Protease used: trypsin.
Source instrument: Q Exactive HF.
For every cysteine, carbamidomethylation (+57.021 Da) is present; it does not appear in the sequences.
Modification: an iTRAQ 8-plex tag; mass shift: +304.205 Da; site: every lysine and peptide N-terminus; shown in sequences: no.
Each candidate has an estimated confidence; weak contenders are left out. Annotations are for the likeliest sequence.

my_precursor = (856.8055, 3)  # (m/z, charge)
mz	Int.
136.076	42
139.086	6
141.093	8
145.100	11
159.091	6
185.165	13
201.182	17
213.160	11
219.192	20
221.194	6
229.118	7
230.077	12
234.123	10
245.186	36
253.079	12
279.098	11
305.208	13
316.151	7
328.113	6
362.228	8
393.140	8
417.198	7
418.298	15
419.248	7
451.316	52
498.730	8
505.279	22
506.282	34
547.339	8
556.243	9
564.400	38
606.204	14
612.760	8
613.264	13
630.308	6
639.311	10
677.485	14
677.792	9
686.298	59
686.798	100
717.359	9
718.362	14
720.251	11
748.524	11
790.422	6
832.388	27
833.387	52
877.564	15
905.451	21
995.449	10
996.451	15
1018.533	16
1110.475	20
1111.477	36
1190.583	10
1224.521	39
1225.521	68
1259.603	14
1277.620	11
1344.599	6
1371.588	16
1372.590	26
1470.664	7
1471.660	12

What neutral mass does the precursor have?
Subtract 1.00728 from the m/z and multiply the result by 3: 2567.395 Da.

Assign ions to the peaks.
[(451.316, "y1"), (564.400, "y2"), (677.485, "y3"), (748.524, "y4"), (877.564, "y5"), (418.298, "b1"), (547.339, "b2"), (790.422, "b4"), (905.451, "b5"), (1018.533, "b6"), (1190.583, "b8"), (1277.620, "b9"), (1259.603, "b9-H2O")]

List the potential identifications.
LENEDLGDSIDSVEALIK (prob. 99%)